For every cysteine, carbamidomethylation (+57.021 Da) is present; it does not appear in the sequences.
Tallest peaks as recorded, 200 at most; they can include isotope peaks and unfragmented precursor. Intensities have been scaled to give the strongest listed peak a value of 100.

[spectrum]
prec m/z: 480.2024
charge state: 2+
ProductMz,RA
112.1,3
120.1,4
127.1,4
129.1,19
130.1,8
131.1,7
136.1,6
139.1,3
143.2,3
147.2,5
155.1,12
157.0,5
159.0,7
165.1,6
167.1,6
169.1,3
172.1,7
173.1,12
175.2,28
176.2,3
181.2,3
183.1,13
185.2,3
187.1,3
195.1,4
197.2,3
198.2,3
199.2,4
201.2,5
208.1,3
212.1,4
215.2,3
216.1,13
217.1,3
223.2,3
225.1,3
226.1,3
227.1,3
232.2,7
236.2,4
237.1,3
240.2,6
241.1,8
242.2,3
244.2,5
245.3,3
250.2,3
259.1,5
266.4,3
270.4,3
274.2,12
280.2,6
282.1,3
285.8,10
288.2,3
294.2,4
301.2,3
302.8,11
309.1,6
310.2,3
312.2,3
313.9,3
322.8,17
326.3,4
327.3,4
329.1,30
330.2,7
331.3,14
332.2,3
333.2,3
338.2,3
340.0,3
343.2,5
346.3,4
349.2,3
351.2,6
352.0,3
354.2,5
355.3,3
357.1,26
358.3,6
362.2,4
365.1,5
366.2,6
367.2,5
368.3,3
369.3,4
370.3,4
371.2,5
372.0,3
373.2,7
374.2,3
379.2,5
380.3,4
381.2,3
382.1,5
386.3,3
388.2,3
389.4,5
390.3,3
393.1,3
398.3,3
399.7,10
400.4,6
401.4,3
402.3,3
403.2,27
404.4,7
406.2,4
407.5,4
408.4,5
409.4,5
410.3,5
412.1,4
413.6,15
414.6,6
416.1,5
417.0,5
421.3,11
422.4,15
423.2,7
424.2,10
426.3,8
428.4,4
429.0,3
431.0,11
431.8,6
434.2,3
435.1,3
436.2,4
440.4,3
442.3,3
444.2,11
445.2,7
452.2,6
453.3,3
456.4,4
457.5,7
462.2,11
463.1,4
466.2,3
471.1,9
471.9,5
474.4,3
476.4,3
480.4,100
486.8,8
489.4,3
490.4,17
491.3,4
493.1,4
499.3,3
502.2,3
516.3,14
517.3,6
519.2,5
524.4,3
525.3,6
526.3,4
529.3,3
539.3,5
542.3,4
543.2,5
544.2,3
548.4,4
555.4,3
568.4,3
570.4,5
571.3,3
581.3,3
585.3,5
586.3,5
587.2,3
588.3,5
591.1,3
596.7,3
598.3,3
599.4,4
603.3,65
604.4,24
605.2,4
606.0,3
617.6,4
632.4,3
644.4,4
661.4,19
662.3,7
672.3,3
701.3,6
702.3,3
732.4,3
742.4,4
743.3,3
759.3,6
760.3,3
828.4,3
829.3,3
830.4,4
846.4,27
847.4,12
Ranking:
  EAGNS[+79.9663]FVR: 99%
Formula: C37H59N12O16P
Bond coverage: 4 of 7
Residues whose order the peaks leave open: E1-A2, G3-S5
Explained peaks: y1 at 175.2, y2 at 274.2, y3 at 421.3, y6 at 759.3, b5 at 539.3, y3-H2O at 403.2, y4-H3PO4 at 490.4, y6-H3PO4 at 661.4, y7-H3PO4 at 732.4, b2-H2O at 183.1, b3-H2O at 240.2, a2 at 173.1, p-H2O++ at 471.1, F immonium at 120.1, y3-H2O 13C at 404.4, y4-H3PO4 13C at 491.3, y6-H3PO4 13C at 662.3, y6 13C at 760.3

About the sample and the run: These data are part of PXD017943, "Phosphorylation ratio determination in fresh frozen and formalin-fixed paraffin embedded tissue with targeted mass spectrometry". The biological material was derived from Homo sapiens. Sample conditions: material: fresh frozen brain tissue; clinical group: normal brain. MS instrument: Orbitrap Fusion Lumos. The fragment scans are low resolution (about ±0.5 m/z).